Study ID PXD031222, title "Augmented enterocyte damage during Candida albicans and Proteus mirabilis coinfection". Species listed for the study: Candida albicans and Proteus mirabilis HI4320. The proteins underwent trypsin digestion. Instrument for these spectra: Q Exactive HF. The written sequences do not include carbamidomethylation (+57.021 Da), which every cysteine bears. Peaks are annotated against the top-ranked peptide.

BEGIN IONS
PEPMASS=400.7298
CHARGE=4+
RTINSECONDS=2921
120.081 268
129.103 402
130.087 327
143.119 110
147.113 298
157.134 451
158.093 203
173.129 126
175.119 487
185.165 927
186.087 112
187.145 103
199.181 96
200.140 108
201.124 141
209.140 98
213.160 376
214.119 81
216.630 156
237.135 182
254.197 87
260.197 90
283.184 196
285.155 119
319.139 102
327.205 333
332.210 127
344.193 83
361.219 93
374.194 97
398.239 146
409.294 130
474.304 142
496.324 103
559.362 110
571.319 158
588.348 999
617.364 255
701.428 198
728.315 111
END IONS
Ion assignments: y1 (147.113), y2 (260.197), y4 (496.324), b2 (213.160), b3 (327.205), b4 (398.239), y1-H2O (129.103), y1-NH3 (130.087), a2 (185.165), internal-VNA (285.155), internal-VHH (374.194)
Leading candidate: LVNAVQNEVHHVLK
ID confidence: 0.90
Bond coverage: 6 of 13
Species: Proteus mirabilis
Measured neutral mass: 1598.890 Da
Order not fixed by the main ion series: L1-V2, V5-H10, H11-V12